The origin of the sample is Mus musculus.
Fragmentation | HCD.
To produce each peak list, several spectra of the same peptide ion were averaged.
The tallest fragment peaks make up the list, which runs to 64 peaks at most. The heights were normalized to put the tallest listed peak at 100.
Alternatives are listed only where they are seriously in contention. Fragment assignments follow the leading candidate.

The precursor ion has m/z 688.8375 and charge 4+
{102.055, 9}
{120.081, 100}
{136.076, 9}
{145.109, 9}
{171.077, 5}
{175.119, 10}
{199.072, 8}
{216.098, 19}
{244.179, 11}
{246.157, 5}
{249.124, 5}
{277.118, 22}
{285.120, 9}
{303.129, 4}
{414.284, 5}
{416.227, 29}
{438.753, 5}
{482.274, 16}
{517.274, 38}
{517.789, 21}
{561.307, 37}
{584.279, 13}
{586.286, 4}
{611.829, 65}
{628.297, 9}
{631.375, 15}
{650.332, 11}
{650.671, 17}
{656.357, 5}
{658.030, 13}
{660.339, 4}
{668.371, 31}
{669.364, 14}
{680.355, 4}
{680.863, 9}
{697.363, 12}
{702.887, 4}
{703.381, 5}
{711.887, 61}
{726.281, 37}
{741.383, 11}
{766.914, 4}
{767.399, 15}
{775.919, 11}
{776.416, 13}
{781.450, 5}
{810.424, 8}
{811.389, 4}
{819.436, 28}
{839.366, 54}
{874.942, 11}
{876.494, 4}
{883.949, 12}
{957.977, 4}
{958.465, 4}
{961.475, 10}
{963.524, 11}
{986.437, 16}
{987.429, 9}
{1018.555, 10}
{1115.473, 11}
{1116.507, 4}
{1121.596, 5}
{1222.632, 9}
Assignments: imm F = 120.081, y11 2+ = 611.829, y13 2+ = 711.887, b6 = 839.366, y5 = 517.274, b5 = 726.281, y10 2+ = 561.307, y12 2+ = 668.371, b3-H3PO4 = 416.227, y15 2+ = 819.436, internal FE = 277.118, y9 2+ = 517.789, internal SQ = 216.098, b7 = 986.437, y8 2+ = 482.274, y14-NH3 2+ = 767.399, y14 2+ iso1 = 776.416, y16 2+ = 883.949, b8 = 1115.473, y8 = 963.524, b6-H3PO4 = 741.383, y14 2+ = 775.919, y16-H2O 2+ = 874.942, y1 = 175.119, imm E = 102.055, internal SQS-H2O = 285.120, b7 iso1 = 987.429, b5-H3PO4 = 628.297, whole tag = 145.109, y11 = 1222.632, y15-H2O 2+ = 810.424, internal FE-CO = 249.124, b1 = 246.157, y7 2+ = 438.753, y10 = 1121.596, y13-NH3 2+ = 703.381, y13-H2O 2+ = 702.887, y14-H2O 2+ = 766.914, internal SQS = 303.129, y7 = 876.494
Best match: (+144.10)-TTS(+79.97)PDLFESQSLTSASSK(+144.10)PSSAR
Chance of being right: 65%
Lower-ranked matches: (+144.10)-TT(+79.97)SPDLFESQSLTSASSK(+144.10)PSSAR (15%); (+144.10)-T(+79.97)TSPDLFESQSLTSASSK(+144.10)PSSAR (15%)
Positional isomers that this scan does not fully resolve.
Species: Mus musculus